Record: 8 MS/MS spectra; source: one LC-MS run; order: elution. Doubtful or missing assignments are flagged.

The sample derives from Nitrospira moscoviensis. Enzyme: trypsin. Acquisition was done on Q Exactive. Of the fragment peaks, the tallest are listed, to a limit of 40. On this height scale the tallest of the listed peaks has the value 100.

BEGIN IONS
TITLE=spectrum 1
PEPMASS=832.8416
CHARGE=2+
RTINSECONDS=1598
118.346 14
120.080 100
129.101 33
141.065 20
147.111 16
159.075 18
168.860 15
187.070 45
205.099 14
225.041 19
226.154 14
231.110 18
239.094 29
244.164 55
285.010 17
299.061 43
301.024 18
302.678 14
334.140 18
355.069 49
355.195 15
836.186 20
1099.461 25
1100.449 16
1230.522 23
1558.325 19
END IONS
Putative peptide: GEFTMGSNEHSDEPK
Confidence: high
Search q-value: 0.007
Assignments:
y1: 147.11
y2: 244.16
y10: 1099.46
y11: 1230.52
b2: 187.07
b3: 334.14
y1-H2O: 129.10
y2-H2O: 226.15
y3-H2O: 355.20
a2: 159.08
immonium F: 120.08

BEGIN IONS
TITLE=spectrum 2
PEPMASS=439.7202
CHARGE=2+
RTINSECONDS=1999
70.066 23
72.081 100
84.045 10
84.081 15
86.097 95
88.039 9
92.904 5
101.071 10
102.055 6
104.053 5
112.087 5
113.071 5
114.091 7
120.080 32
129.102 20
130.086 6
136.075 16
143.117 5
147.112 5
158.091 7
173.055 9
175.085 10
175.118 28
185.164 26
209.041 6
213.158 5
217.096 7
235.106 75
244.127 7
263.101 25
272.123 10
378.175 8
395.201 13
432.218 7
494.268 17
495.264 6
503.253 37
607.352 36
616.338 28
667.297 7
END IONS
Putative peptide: DFLAQER
Confidence: high
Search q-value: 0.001
Assignments:
y1: 175.12
y3: 432.22
y4: 503.25
y5: 616.34
b2: 263.10
y1-NH3: 158.09
a1: 88.04
a2: 235.11
immonium E-H2O: 84.05
immonium L/I: 86.10
immonium Q: 101.07
immonium E: 102.06
immonium R-NH3: 112.09
immonium F: 120.08

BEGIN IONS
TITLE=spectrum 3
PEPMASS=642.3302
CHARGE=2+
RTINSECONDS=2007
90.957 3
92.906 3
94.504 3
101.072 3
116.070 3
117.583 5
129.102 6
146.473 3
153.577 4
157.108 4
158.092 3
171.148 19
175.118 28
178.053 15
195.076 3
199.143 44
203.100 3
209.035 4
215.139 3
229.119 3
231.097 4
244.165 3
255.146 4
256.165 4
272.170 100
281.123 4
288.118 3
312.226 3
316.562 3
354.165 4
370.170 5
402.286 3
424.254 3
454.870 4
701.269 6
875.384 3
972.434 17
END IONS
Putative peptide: VVIPSNASEDPR
Confidence: high
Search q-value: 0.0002
Assignments:
y1: 175.12
y2: 272.17
y8: 875.38
y9: 972.43
b2: 199.14
b3: 312.23
y1-H2O: 157.11
y1-NH3: 158.09
y2-NH3: 255.15
y3-NH3: 370.17
a2: 171.15
internal ASE: 288.12

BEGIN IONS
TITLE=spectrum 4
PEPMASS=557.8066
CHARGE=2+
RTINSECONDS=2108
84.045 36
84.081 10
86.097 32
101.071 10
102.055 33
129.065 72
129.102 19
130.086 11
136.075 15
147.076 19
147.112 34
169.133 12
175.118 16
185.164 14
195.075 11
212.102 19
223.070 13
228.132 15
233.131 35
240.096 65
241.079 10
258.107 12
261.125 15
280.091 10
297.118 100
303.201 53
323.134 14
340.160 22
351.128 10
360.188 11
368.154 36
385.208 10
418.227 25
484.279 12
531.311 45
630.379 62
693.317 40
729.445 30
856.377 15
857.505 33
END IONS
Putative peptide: EQGAVVLDGVK
Confidence: very high
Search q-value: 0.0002
Assignments:
y1: 147.11
y3: 303.20
y4: 418.23
y5: 531.31
y6: 630.38
y7: 729.45
y9: 857.51
b2: 258.11
y1-H2O: 129.10
y1-NH3: 130.09
y10-H2O++: 484.28
b2-H2O: 240.10
b2-NH3: 241.08
b3-H2O: 297.12
b4-H2O: 368.15
a1: 102.06
internal GA: 129.07
internal GAV: 228.13
internal VLDG: 385.21
immonium E-H2O: 84.05
immonium K-NH3: 84.08
immonium L/I: 86.10
immonium Q: 101.07

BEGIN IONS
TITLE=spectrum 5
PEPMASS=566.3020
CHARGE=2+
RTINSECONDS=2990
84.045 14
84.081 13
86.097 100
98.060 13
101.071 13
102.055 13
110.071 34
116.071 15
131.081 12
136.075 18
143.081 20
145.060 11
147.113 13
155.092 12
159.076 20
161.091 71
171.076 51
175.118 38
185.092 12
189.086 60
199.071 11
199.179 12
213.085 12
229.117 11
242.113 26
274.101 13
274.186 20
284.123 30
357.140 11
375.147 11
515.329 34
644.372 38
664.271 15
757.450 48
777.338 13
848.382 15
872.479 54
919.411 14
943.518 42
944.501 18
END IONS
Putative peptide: TSADLEQLVR
Confidence: very high
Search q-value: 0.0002
Assignments:
y1: 175.12
y2: 274.19
y4: 515.33
y5: 644.37
y6: 757.45
y7: 872.48
y8: 943.52
b2: 189.09
b4: 375.15
b2-H2O: 171.08
b3-H2O: 242.11
b4-H2O: 357.14
a2: 161.09
internal SA-CO: 131.08
internal SA: 159.08
internal DL: 229.12
internal SAD: 274.10
immonium E-H2O: 84.05
immonium L/I: 86.10
immonium Q: 101.07
immonium E: 102.06

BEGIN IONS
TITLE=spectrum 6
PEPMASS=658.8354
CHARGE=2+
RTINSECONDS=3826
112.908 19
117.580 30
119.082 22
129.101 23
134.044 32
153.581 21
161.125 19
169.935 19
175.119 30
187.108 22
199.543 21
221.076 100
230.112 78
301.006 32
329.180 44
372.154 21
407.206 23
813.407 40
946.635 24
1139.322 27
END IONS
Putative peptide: TQVLDAGQLAVSD
Confidence: high
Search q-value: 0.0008
Assignments:
y1: 134.04
y2: 221.08
b2: 230.11
b3: 329.18
b8: 813.41
internal VS: 187.11

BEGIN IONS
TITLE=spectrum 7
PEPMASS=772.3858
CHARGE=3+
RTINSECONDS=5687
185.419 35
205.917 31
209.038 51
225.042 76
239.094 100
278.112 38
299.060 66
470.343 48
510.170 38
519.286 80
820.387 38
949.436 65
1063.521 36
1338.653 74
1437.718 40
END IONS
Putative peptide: ALYNETSVVYLLEWDDRTK
Confidence: high
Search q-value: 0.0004
Assignments:
y4: 519.29
y6: 820.39
y7: 949.44
y10: 1338.65
y11: 1437.72

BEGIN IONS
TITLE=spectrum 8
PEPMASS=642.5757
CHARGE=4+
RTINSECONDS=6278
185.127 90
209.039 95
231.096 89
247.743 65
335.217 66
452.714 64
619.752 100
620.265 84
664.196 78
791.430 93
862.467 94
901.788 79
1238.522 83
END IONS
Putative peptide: LSHMGYADTFDVIAALAATEMVLK
Confidence: low
Assignments:
y7: 791.43
y8: 862.47
b11: 1238.52
b11++: 619.75